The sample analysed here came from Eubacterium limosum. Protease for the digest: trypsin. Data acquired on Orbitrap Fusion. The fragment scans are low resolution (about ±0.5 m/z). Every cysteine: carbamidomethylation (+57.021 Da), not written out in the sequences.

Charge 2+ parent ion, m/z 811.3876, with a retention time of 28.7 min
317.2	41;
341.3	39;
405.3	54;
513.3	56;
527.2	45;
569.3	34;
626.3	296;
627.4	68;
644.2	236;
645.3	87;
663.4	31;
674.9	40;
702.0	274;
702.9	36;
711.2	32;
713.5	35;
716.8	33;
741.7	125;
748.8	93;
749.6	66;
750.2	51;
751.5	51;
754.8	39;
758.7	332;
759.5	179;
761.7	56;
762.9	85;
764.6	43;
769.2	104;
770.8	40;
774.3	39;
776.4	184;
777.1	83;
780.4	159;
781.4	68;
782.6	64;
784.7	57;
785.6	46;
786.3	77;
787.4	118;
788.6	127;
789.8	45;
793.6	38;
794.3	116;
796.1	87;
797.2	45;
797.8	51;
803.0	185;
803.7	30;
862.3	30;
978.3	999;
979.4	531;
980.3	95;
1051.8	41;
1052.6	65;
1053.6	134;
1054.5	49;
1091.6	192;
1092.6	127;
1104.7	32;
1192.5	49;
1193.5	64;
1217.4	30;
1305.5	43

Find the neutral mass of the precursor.
The value is 1620.761 Da, the product of (m/z − 1.00728) and 2.

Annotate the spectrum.
405.3 y3
663.4 y6
750.2 y7
978.3 y9
1091.6 y10
1192.5 y11
1305.5 y12
317.2 b3
644.2 b6
1217.4 b12
513.3 b5-H2O
626.3 b6-H2O
627.4 b6-H2O isotope
645.3 b6 isotope
979.4 y9 isotope
1092.6 y10 isotope

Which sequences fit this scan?
VGCLTLPMSSGNTER, 0.99

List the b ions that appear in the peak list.
b3, b6 and b12.

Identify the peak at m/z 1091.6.
At m/z 1091.6 the ion is y10, which denotes the last 10 residues (LPMSSGNTER), charge 1+.